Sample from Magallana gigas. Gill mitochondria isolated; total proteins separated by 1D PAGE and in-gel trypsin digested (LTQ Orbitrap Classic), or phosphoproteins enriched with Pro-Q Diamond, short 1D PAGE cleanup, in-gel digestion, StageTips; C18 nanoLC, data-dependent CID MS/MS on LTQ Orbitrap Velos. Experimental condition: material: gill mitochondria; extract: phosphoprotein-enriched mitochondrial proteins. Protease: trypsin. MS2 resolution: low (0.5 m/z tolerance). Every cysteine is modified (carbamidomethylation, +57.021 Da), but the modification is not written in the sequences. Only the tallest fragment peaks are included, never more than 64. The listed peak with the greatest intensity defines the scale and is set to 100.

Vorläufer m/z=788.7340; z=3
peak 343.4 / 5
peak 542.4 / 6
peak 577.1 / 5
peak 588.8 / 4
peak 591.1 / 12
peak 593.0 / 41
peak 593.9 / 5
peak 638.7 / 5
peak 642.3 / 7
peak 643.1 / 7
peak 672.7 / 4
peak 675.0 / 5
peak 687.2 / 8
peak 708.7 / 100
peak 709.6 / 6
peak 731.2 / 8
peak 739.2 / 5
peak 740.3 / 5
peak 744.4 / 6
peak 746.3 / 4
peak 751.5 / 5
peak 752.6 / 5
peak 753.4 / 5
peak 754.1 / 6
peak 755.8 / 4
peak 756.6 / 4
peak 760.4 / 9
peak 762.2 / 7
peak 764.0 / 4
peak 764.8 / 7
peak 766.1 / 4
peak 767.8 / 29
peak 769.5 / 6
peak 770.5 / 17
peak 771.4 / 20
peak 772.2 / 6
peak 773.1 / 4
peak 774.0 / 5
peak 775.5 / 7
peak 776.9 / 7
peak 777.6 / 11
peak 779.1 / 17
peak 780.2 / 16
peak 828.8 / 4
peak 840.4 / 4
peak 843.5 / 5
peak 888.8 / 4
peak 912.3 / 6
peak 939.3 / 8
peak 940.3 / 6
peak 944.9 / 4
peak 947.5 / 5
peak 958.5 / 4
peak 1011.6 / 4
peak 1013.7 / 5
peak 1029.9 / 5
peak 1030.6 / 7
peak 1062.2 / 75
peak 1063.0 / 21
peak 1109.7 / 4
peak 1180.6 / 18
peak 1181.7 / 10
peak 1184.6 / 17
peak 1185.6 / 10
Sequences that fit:
1) LKPHLM[Oxidation]SEEVPEDWDAKPVK (99%)
Cleavages seen: 12 of 19 | Neutral mass: 2363.180 Da
Ion assignments: {"708.7": "y18^3", "1062.2": "y18^2", "593.0": "y10^2", "771.4": "y13^2", "1180.6": "b10", "1184.6": "y10", "591.1": "b10^2", "1185.6": "y10 isotope", "1181.7": "b10 isotope", "642.3": "y11^2", "542.4": "y5", "947.5": "b16^2", "843.5": "y7", "1013.7": "y17^2", "343.4": "y3", "1011.6": "b17^2", "944.9": "y16^2", "1109.7": "b19^2", "958.5": "y8"}